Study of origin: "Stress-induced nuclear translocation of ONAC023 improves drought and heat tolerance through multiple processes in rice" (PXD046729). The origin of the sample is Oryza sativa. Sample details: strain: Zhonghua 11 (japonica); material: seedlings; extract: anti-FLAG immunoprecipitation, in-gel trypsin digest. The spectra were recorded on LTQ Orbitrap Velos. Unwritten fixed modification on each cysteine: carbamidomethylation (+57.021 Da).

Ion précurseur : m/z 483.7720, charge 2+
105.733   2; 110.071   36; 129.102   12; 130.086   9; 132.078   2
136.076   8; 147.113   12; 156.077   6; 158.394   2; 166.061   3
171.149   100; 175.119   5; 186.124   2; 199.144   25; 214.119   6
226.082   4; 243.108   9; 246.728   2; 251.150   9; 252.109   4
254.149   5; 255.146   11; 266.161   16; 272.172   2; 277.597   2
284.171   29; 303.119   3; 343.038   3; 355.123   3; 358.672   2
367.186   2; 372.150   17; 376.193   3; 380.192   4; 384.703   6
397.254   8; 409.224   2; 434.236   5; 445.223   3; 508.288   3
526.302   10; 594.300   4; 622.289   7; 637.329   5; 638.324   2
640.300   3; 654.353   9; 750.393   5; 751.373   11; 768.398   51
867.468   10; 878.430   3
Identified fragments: 147.113: y1 +K, 768.398: y5, 384.703: y5++, 867.468: y6 +V, 434.236: y6++, 199.144: b2 +VV, 129.102: y1-H2O, 130.086: y1-NH3, 750.393: y5-H2O, 751.373: y5-NH3, 376.193: y5-NH3++, 171.149: a2, 622.289: QRT[Phospho]R internal
Rank 1: VVQRT[Phospho]RK (prob. 0.95)
Mass error: +12.7 ppm
Explained intensity: 50%
Backbone bonds with an ion: 3 of 6
Order taken from the database: Q3-R6